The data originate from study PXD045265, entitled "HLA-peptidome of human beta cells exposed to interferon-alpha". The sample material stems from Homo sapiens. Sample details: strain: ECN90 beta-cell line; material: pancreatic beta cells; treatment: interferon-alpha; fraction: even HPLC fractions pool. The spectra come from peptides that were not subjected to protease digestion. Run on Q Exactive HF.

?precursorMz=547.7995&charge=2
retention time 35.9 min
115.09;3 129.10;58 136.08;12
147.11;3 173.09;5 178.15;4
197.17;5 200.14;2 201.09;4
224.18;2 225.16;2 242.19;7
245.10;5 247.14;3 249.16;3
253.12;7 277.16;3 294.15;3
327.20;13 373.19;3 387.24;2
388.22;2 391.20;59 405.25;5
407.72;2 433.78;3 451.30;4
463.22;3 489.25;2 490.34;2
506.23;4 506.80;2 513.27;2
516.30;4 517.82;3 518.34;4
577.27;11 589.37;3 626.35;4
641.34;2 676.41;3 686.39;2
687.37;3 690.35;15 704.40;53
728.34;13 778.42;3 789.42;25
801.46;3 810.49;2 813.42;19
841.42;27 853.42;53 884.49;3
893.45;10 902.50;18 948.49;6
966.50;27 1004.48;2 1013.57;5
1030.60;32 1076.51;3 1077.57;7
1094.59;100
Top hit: KLYLADPM[Oxidation]K
Est. probability: 99%
Lower-ranked matches: -
Modifications: oxidation on M8
Chemical formula: C50H83N11O14S
Precursor mass error: +0.3 ppm
Explained intensity: 73%
Bonds covered: 8 of 8
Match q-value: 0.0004
From protein: Signal recognition particle 9 kDa protein (SRP9, P49458)
Residues: 16-24
Protein's organism: Homo sapiens
Order not fixed by the main ion series: none
Fragment ions:
147.11  y1
294.15  y2
391.20  y3
506.23  y4
577.27  y5
690.35  y6
853.42  y7
966.50  y8
242.19  b2
405.25  b3
518.34  b4
589.37  b5
704.40  b6
801.46  b7
948.49  b8
129.10  y1-H2O
327.20  y3-CH4SO
373.19  y3-H2O
513.27  y5-CH4SO
626.35  y6-CH4SO
789.42  y7-CH4SO
902.50  y8-CH4SO
224.18  b2-H2O
225.16  b2-NH3
387.24  b3-H2O
388.22  b3-NH3
686.39  b6-H2O
687.37  b6-NH3
884.49  b8-CH4SO
490.34  a4
676.41  a6
1094.59  precursor
463.22  internal YLAD
136.08  imm Y